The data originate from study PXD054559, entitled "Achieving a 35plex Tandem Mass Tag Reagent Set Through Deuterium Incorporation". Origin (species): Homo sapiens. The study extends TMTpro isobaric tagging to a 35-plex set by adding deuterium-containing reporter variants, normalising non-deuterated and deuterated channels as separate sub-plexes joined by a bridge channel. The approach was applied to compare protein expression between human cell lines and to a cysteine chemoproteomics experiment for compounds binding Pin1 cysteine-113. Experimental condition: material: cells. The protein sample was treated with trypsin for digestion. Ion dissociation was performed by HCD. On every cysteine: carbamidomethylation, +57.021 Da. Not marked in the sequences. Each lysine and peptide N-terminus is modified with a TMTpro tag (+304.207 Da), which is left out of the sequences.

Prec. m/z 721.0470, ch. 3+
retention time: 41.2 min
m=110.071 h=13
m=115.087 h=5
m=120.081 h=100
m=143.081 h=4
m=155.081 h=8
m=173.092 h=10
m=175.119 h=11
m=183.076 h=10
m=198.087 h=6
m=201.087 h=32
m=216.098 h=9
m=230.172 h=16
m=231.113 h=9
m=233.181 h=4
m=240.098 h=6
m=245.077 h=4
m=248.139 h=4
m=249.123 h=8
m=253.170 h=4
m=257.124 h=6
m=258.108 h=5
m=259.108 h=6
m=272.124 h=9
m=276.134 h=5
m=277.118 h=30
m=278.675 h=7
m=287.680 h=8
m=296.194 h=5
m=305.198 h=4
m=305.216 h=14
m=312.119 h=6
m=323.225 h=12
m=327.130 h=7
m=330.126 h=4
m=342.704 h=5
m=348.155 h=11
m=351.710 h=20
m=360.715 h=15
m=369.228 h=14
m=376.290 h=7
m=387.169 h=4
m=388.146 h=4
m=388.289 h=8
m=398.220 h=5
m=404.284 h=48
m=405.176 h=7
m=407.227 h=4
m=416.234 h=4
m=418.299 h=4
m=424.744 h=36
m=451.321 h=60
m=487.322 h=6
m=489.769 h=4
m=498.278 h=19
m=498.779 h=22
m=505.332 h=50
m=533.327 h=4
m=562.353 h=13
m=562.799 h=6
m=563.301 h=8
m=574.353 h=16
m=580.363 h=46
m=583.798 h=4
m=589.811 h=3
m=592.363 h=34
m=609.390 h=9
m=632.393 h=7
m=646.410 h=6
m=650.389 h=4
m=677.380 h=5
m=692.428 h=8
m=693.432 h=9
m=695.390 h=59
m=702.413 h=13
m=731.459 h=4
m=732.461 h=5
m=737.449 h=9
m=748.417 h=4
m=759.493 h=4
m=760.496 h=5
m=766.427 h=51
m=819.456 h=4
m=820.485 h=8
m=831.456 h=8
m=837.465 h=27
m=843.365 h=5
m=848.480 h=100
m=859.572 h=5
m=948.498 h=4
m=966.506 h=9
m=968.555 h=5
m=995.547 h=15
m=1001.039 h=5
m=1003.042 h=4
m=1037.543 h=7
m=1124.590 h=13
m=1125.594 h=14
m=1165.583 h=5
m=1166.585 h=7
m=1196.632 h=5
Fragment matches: 451.321 = y1 +K, 580.363 = y2 +E, 695.390 = y3 +D, 766.427 = y4 +A, 837.465 = y5 +A, 966.506 = y6 +E, 1037.543 = y7 +A, 1166.585 = y8 +E, 583.798 = y8^2, 404.284 = b1 +V, 505.332 = b2 +T, 592.363 = b3 +S, 848.480 = b5 +QQ, 995.547 = b6 +F, 1124.590 = b7 +E, 562.353 = y2-H2O, 677.380 = y3-H2O, 748.417 = y4-H2O, 819.456 = y5-H2O, 948.498 = y6-H2O, 487.322 = b2-H2O, 574.353 = b3-H2O, 702.413 = b4-H2O, 831.456 = b5-NH3, 376.290 = a1, 820.485 = a5, 115.087 = int AA-CO, 143.081 = int AA, 173.092 = int EA-CO, 183.076 = int EA-H2O, 198.087 = int SQ-H2O, 201.087 = int EA, 216.098 = int SQ, 245.077 = int DE, 248.139 = int QF-CO, 249.123 = int FE-CO, 257.124 = int QQ, 258.108 = int AAD, 259.108 = int FE-H2O, 272.124 = int AEA, 276.134 = int QF, 277.118 = int FE, 348.155 = int FEA, 387.169 = int QFE-H2O, 405.176 = int QFE, 120.081 = immonium F, 305.216 = intact tag, 1125.594 = b7 isotope
Plausible peptides: {"VTSQQFEAEAADEK": "very strong, 99%"}
PTMs: only the fixed ones
Formula: C81[13C]14H151N19[15N]4O33
Precursor mass error: -0.2 ppm
Backbone bonds with an ion: 12 of 13
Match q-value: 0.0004
Source protein: Tetratricopeptide repeat protein 33 (TTC33, Q6PID6)
Position in protein: 17-30
Measured neutral mass: 2160.119 Da
Residues the ladder does not order: none